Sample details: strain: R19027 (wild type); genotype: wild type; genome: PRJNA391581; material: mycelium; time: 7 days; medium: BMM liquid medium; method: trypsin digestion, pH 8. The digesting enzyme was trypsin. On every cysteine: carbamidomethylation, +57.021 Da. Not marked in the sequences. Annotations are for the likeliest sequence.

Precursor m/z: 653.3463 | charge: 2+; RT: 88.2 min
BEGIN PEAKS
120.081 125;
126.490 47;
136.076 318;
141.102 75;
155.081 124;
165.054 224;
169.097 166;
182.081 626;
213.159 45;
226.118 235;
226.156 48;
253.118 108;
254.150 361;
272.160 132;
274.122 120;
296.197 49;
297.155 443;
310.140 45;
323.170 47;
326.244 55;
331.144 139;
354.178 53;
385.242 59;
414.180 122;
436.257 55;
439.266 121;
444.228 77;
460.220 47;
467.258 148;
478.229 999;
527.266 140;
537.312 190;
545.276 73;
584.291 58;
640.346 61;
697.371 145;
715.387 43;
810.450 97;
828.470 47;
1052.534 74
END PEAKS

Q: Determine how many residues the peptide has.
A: 13 amino acid residues.

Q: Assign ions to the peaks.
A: {"182.081": "y1+ +Y", "253.118": "y2+ +A", "310.140": "y3+ +G", "478.229": "y5+ +PA", "272.160": "b3+ +GTI", "385.242": "b4+ +I", "545.276": "b5+ +C", "715.387": "b7+ +IG", "828.470": "b8+ +L", "254.150": "b3-H2O+", "527.266": "b5-H2O+", "640.346": "b6-H2O+", "697.371": "b7-H2O+", "810.450": "b8-H2O+", "141.102": "int PA-CO", "169.097": "int PA", "226.118": "int PAG", "274.122": "int IC", "297.155": "int PAGA", "331.144": "int CIG", "444.228": "int ICIG", "136.076": "Imm-Y"}

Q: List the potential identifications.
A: GTIICIGLPAGAY
Confidence: very strong, 99%

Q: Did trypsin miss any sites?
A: None were missed.

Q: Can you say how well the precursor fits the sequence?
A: The mass error is -1.4 ppm, as the calculated m/z is 653.3472.